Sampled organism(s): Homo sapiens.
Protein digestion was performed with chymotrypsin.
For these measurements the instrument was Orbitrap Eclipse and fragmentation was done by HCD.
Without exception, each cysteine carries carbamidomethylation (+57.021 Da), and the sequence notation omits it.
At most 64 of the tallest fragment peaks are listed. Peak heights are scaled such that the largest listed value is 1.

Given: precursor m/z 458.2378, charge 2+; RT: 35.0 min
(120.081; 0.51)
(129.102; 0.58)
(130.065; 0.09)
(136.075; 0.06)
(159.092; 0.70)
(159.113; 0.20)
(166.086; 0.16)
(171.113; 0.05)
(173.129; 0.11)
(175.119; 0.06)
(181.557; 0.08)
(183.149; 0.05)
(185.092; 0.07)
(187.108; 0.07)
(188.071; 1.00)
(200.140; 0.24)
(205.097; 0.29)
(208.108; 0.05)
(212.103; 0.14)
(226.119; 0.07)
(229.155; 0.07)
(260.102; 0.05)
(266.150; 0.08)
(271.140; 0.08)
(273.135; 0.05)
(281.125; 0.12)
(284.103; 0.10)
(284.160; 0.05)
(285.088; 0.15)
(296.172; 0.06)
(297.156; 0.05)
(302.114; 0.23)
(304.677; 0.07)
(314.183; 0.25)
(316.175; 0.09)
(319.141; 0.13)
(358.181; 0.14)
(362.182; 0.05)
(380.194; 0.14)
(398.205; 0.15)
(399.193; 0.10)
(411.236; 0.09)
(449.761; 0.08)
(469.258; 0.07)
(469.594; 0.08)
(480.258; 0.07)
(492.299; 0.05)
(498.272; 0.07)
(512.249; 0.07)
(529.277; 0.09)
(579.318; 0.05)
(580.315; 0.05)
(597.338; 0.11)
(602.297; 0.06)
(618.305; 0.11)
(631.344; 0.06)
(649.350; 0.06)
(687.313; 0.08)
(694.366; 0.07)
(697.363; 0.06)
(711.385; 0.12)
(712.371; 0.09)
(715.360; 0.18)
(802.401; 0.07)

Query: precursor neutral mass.
With 1.00728 as the proton mass, (m/z − 1.00728) × 2 = 914.461 Da.

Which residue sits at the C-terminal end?
That is tryptophan (W).

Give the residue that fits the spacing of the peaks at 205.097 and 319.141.
Gap: 114.044 | Match: asparagine (N) | Residue mass: 114.043

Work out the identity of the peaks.
y1 = 205.097; y2 = 319.141; y5 = 602.297; b2 = 200.140; b3 = 314.183; b4 = 411.236; b5 = 498.272; b6 = 597.338; b7 = 711.385; y2-NH3 = 302.114; b3-H2O = 296.172; b3-NH3 = 297.156; b5-H2O = 480.258; b6-H2O = 579.318; b6-NH3 = 580.315; b7-NH3 = 694.366; internal PSV-H2O = 266.150; internal PSV = 284.160; internal NPSV = 398.205; immonium W = 159.092

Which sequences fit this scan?
AKNPSVNW
Est. probability: 99%

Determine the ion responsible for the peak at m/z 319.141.
m/z 319.141 = y2; the last 2 residues (NW), charge 1+.